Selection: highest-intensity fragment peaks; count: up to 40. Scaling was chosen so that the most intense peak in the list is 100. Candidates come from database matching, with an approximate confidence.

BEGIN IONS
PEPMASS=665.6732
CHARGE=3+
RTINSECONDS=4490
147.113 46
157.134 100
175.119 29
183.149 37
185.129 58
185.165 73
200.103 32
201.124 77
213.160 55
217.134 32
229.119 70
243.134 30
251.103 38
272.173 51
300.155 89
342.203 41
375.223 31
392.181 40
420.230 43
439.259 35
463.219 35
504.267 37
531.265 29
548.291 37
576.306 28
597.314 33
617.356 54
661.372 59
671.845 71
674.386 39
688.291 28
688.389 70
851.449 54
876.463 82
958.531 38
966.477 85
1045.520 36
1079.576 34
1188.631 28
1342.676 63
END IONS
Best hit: EFAQETPLLDYALEVEK
Certainty: 99%
PTMs: none
Molecular formula: C91H139N19O31
Calculated monoisotopic mass: 1993.9884 Da
Error: +4.7 ppm
Matched intensity: 30%
Precursor neutral mass: 1993.998 Da
Residues whose order the peaks leave open: E1-L8, V15-E16
Peak assignments: 147.113 (y1), 342.203 (int LLD), 375.223 (y3), 392.181 (int LDY), 439.259 (int PLLD), 463.219 (int LDYA), 504.267 (y4), 617.356 (y5), 688.291 (b6-H2O), 688.389 (y6), 851.449 (y7), 966.477 (y8), 1079.576 (y9)

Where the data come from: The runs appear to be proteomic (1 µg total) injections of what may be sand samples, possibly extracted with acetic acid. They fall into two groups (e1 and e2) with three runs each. Digest: trypsin. The spectra were recorded with HCD fragmentation.